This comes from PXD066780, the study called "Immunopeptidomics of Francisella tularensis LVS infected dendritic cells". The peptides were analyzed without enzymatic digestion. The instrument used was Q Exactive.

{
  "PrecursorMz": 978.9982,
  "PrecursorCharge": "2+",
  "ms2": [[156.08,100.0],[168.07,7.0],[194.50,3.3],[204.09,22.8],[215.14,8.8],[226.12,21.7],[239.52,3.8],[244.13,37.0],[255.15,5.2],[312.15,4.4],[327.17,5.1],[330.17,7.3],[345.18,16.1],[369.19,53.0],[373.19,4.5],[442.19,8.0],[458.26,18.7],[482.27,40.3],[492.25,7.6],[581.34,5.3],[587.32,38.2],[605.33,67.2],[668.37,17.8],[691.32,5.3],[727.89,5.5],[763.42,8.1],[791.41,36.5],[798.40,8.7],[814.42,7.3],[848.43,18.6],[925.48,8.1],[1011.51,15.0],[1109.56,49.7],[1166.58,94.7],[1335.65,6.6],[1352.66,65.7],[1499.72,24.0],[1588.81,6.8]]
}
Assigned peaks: y(1) +H 156.08, y(2) +V 255.15, y(4) +GG 369.19, y(5) +I 482.27, y(6) +V 581.34, y(7) +S 668.37, y(10) +GAE 925.48, y(12) +PS 1109.56, y(13) +G 1166.58, y(14) +W 1352.66, y(15) +F 1499.72, y(16)^2 +K 814.42, b(2) +IT 215.14, b(3) +D 330.17, b(4) +K 458.26, b(5) +F 605.33, b(6) +W 791.41, b(7) +G 848.43, b(15) 1588.81, b(3)-H2O 312.15, b(5)-H2O 587.32, a(6) 763.42, int. DK 244.13, int. TDK-H2O 327.17, int. TDK 345.18, int. PSGAE 442.19, int. TDKF 492.25
Sequence: ITDKFWGPSGAESVIGGVH (confidence 0.99)
Mods: none; Calculated mass: 1955.9741 Da; Mass error: +3.9 ppm; Matched intensity: 88%; Bonds covered: 13 of 18; Precursor neutral mass: 1955.982 Da